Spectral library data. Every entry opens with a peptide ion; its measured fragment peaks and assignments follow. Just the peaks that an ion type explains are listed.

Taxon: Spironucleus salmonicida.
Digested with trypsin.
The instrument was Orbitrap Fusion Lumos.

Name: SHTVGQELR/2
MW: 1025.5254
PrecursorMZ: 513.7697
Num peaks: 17
175.118 10 y(1)
197.103 8 a(2)
207.087 3 b(2)-H2O
225.098 70 b(2)
239.113 3 internal-HT
288.203 12 y(2)
308.135 3 b(3)-H2O
326.146 14 b(3)
407.202 3 b(4)-H2O
417.245 2 y(3)
461.248 17 y(8)-H2O 2+
470.253 3 y(8) 2+
504.764 27 precursor-H2O 2+
602.324 35 y(5)
701.393 42 y(6)
784.430 22 y(7)-H2O
802.441 100 y(7)
Confidence in the match: 0.99

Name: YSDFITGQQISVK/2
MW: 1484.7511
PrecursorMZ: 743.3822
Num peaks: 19
120.080 8 F immonium
130.085 3 y(1)-NH3
136.075 36 Y immonium
223.106 17 a(2)
251.101 14 b(2)
333.211 16 y(3)
348.117 19 b(3)-H2O
350.132 15 internal-SDF
366.128 39 b(3)
446.295 6 y(4)
485.199 23 a(4)
513.197 8 b(4)
759.429 38 y(7)
860.479 100 y(8)
973.554 31 y(9)
1120.633 7 y(10)
1121.630 8 y(10) 13C
1235.667 6 y(11)
1322.690 6 y(12)
Confidence in the match: 0.99

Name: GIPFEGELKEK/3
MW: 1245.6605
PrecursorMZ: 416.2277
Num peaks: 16
120.080 60 F immonium
129.102 35 y(1)-H2O
143.117 100 a(2)
171.112 8 b(2)
258.144 26 y(2)-H2O
276.154 25 y(2)
359.524 35 y(9) 3+
374.169 8 internal-PFE
407.717 10 y(7)-H2O 2+
517.332 10 y(4)
538.781 44 y(9) 2+
560.232 13 internal-PFEGE
703.396 53 y(6)
814.426 12 y(7)-H2O
832.436 51 y(7)
979.506 27 y(8)
Confidence in the match: 0.99

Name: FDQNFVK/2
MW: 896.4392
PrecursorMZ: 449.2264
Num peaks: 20
120.081 100 F immonium
129.102 13 y(1)-H2O
130.086 6 y(1)-NH3
147.112 13 y(1)
235.106 12 a(2)
243.108 4 internal-QN
244.091 12 internal-DQ
246.180 5 y(2)
262.118 3 internal-NF
263.102 7 b(2)
358.135 17 internal-DQN
373.152 5 b(3)-H2O
390.176 14 internal-QNF
393.247 4 y(3)
505.202 7 b(4)
507.291 14 y(4)
618.323 25 y(5)-NH3
635.348 19 y(5)
733.348 14 y(6)-NH3
750.375 65 y(6)
Confidence in the match: 0.99

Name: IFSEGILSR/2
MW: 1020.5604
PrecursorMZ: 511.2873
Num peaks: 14
120.080 26 F immonium
175.118 4 y(1)
233.164 39 a(2)
261.158 10 b(2)
274.102 3 internal-SEG
372.202 2 y(7)-H2O 2+
375.233 2 y(3)
545.338 29 y(5)
674.380 15 y(6)
743.399 4 y(7)-H2O
761.411 100 y(7)
829.447 6 b(8)-H2O
890.467 3 y(8)-H2O
908.478 33 y(8)
Confidence in the match: 0.99